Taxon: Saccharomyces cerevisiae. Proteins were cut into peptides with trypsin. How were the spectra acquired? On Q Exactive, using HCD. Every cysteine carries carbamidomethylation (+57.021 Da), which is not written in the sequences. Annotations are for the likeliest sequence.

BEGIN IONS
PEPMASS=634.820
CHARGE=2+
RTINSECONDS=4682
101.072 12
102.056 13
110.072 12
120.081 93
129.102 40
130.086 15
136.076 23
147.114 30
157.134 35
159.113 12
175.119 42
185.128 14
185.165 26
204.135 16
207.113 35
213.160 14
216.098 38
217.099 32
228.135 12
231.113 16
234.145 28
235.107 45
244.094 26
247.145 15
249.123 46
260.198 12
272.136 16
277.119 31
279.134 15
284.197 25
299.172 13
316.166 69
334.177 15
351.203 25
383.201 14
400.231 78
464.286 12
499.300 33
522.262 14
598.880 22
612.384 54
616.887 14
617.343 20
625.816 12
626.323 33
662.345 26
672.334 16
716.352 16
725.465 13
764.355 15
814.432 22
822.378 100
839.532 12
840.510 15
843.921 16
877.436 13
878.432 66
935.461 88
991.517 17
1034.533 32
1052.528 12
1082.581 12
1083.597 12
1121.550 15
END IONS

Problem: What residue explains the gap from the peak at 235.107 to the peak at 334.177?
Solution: Subtraction gives 99.070, which matches the residue mass of valine (V) (99.068).

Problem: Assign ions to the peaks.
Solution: y7 = 822.378; imm. F = 120.081; y8 = 935.461; b3-H2O = 316.166; b2 = 235.107; y1-H2O = 129.102; a2 = 207.113; b2-H2O = 217.099; y9 = 1034.533; y1 = 147.114; y2 = 234.145; y6 = 662.345; y10 = 1121.550; b3 = 334.177; y1-NH3 = 130.086; precursor-H2O^2 = 625.816

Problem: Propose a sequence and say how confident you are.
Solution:
  FSVLCNSNISK	0.99

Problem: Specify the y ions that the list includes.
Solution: y1, y2, y6, y7, y8, y9 and y10.

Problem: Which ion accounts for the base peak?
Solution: Ion y7 is the peak at m/z 822.378: the last 7 residues (CNSNISK), charge 1+.

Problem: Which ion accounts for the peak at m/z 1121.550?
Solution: The peak at m/z 1121.550 is y10: the last 10 residues (SVLCNSNISK), charge 1+.

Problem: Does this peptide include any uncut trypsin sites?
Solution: Missed cleavages: none.